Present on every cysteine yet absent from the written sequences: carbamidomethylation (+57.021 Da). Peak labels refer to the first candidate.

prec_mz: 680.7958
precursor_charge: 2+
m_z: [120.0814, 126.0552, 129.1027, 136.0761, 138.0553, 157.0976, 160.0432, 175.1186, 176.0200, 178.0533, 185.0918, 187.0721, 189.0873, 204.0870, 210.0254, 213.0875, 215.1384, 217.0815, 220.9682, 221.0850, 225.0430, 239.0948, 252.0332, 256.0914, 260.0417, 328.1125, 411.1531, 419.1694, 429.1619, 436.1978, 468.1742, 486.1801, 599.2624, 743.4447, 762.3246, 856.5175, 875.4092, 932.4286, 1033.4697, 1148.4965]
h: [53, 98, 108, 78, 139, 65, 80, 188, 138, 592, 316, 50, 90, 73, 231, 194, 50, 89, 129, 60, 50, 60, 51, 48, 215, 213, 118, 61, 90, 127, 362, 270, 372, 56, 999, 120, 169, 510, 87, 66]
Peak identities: 175.1186 (y1 +R), 436.1978 (y3 +CT), 932.4286 (y7), 1033.4697 (y8 +T), 1148.4965 (y9 +D), 213.0875 (b2 +TE(-18.01)), 328.1125 (b3 +D), 429.1619 (b4 +T), 599.2624 (b6 +AV), 762.3246 (b7 +Y), 419.1694 (y3-NH3), 411.1531 (b4-H2O), 185.0918 (a2), 189.0873 (int. DT-CO), 217.0815 (int. DT), 136.0761 (imm(Y))
Peptide: TE(-18.01)DTAVYYCTR (50%) or T(-18.01)EDTAVYYCTR (40%)
The doubt is over which residue is modified.

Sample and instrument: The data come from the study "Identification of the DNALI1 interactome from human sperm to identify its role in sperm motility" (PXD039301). The sample under study is from Homo sapiens. Sample details: material: sperm; treatment: anti-DNALI1 immunoprecipitation; extract: immunoprecipitate, in-gel digest. The proteins had been digested by trypsin. Instrument used: Orbitrap Fusion. Note that fragments of known charge are reported as if singly charged.